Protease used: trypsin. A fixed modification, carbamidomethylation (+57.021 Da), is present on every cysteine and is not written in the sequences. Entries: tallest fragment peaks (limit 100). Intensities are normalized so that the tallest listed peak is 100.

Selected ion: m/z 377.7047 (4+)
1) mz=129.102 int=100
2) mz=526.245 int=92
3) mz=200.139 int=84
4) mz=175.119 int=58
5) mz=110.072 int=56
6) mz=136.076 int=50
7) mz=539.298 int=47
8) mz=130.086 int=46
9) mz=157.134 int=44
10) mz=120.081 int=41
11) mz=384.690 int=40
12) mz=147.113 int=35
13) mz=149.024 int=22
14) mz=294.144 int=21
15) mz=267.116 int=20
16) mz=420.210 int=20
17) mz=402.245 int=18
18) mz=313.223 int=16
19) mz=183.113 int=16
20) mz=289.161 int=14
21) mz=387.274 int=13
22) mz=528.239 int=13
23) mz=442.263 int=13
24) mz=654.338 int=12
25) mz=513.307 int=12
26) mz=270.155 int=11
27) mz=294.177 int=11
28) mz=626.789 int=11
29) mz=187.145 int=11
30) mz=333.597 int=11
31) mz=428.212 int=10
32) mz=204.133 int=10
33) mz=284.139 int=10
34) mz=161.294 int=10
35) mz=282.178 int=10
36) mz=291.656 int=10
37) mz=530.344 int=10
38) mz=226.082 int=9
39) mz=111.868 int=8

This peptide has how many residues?
A total of 13 residues.

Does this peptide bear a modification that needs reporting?
No, none to report.

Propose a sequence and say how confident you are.
KAIENLANDHNIR, probability 99%

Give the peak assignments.
110.07 [immonium H] | 175.12 [y(1)] | 183.11 [b(2)-NH3] | 200.14 [b(2)] | 270.16 [y(4)++] | 313.22 [b(3)] | 384.69 [y(6)++] | 402.25 [y(3)] | 420.21 [y(7)++] | 428.21 [internal AIEN] | 442.26 [b(4)] | 539.30 [y(4)] | 654.34 [y(5)]

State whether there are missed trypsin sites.
1 altogether: after K1.

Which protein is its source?
Transcription termination/antitermination protein NusG (nusG, P55976, Helicobacter pylori), residues 19 to 31.

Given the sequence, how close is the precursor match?
The calculated m/z equals 377.7048; accordingly, the error equals -0.4 ppm.